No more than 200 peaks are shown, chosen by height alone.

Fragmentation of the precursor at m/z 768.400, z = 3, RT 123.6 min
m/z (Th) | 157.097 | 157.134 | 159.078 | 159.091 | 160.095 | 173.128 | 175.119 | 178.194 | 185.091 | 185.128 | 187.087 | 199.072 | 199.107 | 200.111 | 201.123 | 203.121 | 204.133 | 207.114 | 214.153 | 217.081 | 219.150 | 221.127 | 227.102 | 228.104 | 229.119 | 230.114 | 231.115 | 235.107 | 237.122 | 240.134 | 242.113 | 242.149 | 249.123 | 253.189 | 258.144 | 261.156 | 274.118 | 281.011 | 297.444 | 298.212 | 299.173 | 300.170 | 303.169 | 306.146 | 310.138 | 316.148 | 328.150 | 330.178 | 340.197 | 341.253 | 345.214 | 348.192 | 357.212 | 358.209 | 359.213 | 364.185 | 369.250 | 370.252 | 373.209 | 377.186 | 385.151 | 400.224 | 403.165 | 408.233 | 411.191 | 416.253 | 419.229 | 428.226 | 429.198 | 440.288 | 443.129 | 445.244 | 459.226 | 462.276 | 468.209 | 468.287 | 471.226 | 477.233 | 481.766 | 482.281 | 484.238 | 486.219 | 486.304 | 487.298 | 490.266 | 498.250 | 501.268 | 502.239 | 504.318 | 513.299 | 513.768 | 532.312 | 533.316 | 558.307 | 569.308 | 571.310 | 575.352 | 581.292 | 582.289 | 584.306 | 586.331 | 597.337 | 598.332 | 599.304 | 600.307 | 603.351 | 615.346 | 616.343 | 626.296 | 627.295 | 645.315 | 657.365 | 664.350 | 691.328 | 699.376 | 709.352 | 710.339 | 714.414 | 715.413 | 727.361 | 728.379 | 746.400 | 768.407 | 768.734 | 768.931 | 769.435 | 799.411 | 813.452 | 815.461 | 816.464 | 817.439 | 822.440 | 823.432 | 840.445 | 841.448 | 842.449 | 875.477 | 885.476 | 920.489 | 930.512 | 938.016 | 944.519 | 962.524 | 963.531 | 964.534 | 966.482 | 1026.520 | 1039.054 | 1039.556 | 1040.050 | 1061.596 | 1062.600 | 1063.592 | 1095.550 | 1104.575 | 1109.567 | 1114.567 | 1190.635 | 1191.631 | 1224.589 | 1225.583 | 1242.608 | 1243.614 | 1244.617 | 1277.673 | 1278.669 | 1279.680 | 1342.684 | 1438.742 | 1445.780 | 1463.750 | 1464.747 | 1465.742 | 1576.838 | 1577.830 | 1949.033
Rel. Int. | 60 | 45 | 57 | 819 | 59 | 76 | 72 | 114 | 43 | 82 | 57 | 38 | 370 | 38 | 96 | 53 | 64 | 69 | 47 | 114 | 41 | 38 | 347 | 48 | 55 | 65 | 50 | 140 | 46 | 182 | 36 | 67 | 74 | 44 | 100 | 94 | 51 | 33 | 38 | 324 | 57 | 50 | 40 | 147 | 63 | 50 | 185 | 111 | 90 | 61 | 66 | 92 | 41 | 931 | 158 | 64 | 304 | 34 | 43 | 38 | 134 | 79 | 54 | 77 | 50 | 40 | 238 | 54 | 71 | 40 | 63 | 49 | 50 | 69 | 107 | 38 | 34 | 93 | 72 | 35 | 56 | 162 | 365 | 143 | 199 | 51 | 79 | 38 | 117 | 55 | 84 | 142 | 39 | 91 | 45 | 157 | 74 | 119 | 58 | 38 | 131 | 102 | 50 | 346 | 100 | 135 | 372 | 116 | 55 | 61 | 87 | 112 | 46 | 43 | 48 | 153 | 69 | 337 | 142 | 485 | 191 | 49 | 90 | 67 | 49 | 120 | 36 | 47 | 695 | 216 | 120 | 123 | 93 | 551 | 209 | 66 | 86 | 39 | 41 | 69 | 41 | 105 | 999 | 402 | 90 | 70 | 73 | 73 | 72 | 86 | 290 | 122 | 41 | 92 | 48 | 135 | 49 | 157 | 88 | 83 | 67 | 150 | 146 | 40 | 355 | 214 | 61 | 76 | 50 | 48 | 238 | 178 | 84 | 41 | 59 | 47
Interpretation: PETTGIQIWSEVFTVEKPGGK [near certain]
Modifications: none
Elemental formula: C105H163N25O33
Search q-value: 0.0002
Protein: Atlastin-3 (ATL3, Q6DD88)
Precursor neutral mass: 2302.178 Da
Peptide ends: one end was not made by the enzyme
Peaks accounted for:
| m/z | ion |
|---|---|
| 204.133 | y2 |
| 261.156 | y3 |
| 358.209 | y4 |
| 486.304 | y5 |
| 615.346 | y6 |
| 714.414 | y7 |
| 815.461 | y8 |
| 408.233 | y8++ |
| 962.524 | y9 |
| 481.766 | y9++ |
| 1061.596 | y10 |
| 1190.635 | y11 |
| 1277.673 | y12 |
| 1463.750 | y13 |
| 1576.838 | y14 |
| 1039.054 | y19++ |
| 227.102 | b2 |
| 328.150 | b3 |
| 429.198 | b4 |
| 486.219 | b5 |
| 599.304 | b6 |
| 727.361 | b7 |
| 840.445 | b8 |
| 1026.520 | b9 |
| 1242.608 | b11 |
| 340.197 | y4-H2O |
| 597.337 | y6-H2O |
| 299.173 | y6-H2O++ |
| 944.519 | y9-H2O |
| 310.138 | b3-H2O |
| 411.191 | b4-H2O |
| 468.209 | b5-H2O |
| 581.292 | b6-H2O |
| 709.352 | b7-H2O |
| 710.339 | b7-NH3 |
| 822.440 | b8-H2O |
| 1095.550 | b10-H2O |
| 1224.589 | b11-H2O |
| 199.107 | a2 |
| 571.310 | a6 |
| 159.078 | internal-TG |
| 173.128 | internal-TV-CO |
| 199.072 | internal-SE-H2O |
| 201.123 | internal-TV |
| 214.153 | internal-IQ-CO |
| 217.081 | internal-SE |
| 221.127 | internal-FT-CO |
| 229.119 | internal-EV |
| 231.115 | internal-FT-H2O |
| 240.134 | internal-EK-H2O |
| 242.149 | internal-IQ |
| 249.123 | internal-FT |
| 258.144 | internal-EK |
| 274.118 | internal-WS |
| 300.170 | internal-IW |
| 316.148 | internal-SEV |
| 348.192 | internal-VFT |
| 357.212 | internal-VEK |
| 373.209 | internal-TTGI |
| 428.226 | internal-QIW |
| 477.233 | internal-EVFT |
| 159.091 | immonium W |
| 160.095 | immonium W 13C |
| 200.111 | a2 13C |
| 228.104 | b2 13C |
| 359.213 | y4 13C |
| 600.307 | b6 13C |
| 715.413 | y7 13C |
| 816.464 | y8 13C |
| 841.448 | b8 13C |
| 842.449 | b8 13C2 |
| 963.531 | y9 13C |
| 964.534 | y9 13C2 |
| 1039.556 | y19++ 13C |
| 1040.050 | y19++ 13C2 |
| 1062.600 | y10 13C |
| 1191.631 | y11 13C |
| 1225.583 | b11-H2O 13C |
| 1243.614 | b11 13C |
| 1244.617 | b11 13C2 |
| 1278.669 | y12 13C |
| 1279.680 | y12 13C2 |
| 1464.747 | y13 13C |
| 1465.742 | y13 13C2 |
| 1577.830 | y14 13C |

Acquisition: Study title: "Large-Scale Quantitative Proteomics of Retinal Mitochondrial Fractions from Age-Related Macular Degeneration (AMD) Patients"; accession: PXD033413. The sample material stems from Homo sapiens. Sample conditions: material: retinal pigment epithelium, organelle-enriched fraction; clinical group: early AMD (Minnesota Grading System stage 2). Protease: trypsin. Acquisition was done on Orbitrap Fusion Lumos.